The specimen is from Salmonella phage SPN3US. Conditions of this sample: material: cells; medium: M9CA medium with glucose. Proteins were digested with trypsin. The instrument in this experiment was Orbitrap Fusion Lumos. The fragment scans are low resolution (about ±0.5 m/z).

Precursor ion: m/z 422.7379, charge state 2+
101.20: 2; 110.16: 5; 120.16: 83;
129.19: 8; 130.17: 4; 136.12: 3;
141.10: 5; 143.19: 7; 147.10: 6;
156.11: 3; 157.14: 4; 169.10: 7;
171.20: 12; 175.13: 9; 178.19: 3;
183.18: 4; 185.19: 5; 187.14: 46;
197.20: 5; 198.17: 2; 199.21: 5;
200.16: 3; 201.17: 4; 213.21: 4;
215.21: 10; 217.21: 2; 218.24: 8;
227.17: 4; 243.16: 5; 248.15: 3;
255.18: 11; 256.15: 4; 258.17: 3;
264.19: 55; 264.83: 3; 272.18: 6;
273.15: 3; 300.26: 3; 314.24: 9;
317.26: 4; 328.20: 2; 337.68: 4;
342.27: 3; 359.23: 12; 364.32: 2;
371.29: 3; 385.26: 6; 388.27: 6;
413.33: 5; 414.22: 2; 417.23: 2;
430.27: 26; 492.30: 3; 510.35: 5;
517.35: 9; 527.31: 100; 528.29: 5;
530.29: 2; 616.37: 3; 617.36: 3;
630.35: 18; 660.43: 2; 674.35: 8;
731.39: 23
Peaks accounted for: Imm-F = 120.16, a2 = 143.19, y1-H2O = 157.14, b2 = 171.20, y1 = 175.13, y2-NH3 or y5-H2O 2+ = 255.18, y5 2+ = 264.19, y2 = 272.18, b3-H2O = 300.26, y3 = 359.23, y4 = 430.27, y5 = 527.31, y5 13C = 528.29, y6 = 674.35, y7 = 731.39
Putative peptide: LGFPASPR
Posterior probability: 99%
Share of listed intensity explained: 58%
Bonds covered: 7 of 7
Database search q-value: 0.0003
Order not fixed by the main ion series: none